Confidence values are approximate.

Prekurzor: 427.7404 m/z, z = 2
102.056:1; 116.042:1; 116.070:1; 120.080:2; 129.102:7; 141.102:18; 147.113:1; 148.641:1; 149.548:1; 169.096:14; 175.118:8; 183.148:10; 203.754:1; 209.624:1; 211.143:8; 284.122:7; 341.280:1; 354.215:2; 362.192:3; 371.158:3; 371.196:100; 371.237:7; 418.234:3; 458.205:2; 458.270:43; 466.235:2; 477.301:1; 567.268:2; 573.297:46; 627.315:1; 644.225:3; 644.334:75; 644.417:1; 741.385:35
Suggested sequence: LPADSPVR
How sure: 0.99
Runners-up: none in contention
Modifications: none | Error: +0.6 ppm | Intensity explained: 90% | Cleavages seen: 6 of 7 | Stretches of unproven order: P6-V7
Ion assignments:
175.118 y1
371.237 y3
458.270 y4
573.297 y5
644.334 y6
741.385 y7
371.196 y7^2+
211.143 b2
354.215 y3-17
362.192 y7-18^2+
183.148 a2
141.102 int. PA-28
169.096 int. PA
284.122 int. PAD

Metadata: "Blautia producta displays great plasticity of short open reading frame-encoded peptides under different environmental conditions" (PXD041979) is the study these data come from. Sample origin: Blautia producta ATCC 27340 = DSM 2950. Conditions of this sample: strain: DSM 2950; genome: CP039126; material: cells; time: exponential phase; medium: YCFA; extract: low-molecular-weight fraction, basic depletion (ACN/TEAB). Protein digestion was performed with trypsin. Fragmentation = HCD.